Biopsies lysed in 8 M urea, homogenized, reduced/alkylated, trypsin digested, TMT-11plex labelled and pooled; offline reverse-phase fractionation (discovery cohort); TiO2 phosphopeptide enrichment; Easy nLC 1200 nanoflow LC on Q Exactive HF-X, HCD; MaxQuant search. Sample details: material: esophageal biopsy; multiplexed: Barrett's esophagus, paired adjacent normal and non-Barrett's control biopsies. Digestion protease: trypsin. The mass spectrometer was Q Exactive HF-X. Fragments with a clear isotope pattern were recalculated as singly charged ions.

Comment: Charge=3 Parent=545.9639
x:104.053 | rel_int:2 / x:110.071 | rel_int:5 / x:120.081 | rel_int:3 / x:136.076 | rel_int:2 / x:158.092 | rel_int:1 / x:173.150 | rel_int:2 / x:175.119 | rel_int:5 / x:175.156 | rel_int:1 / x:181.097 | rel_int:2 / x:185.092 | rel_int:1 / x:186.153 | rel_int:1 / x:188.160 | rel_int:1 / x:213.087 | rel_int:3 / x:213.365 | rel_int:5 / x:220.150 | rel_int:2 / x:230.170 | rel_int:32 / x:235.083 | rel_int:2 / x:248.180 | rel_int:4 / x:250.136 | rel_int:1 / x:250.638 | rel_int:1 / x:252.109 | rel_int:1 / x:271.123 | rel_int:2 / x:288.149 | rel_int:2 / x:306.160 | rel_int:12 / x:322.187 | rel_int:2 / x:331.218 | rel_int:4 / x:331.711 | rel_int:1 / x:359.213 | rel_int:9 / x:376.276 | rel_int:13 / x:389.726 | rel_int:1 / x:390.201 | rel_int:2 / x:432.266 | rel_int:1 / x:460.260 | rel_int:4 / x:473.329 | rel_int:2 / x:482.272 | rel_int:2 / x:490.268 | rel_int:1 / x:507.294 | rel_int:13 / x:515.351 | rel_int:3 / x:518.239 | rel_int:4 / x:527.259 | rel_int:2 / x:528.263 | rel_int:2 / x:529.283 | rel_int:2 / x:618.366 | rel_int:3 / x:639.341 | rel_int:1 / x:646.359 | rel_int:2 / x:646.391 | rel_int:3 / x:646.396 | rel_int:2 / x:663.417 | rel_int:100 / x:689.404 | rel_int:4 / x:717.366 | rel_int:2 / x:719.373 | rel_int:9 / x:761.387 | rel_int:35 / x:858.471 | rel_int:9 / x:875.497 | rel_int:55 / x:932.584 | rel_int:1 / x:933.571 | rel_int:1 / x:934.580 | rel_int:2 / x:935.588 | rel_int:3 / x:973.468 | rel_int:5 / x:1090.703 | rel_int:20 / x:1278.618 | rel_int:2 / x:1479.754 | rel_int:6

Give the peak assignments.
104.05 → Imm-M
185.09 → internal-DP-CO
213.09 → internal-DP
230.17 → intact tag
288.15 → internal-MR
331.22 → a1
359.21 → b1
376.28 → y1
389.73 → y4++
432.27 → a2
460.26 → b2
515.35 → y2-NH3
529.28 → b3-H2O
618.37 → a4
639.34 → y9++
646.36 → b4
646.39 → y3-NH3
663.42 → y3
761.39 → b5
858.47 → y5-NH3
875.50 → y5
973.47 → b7

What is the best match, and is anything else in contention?
* (+229.16)-ETSVDPDMRK(+229.16), 0.99

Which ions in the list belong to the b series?
b1, b2, b4, b5 and b7.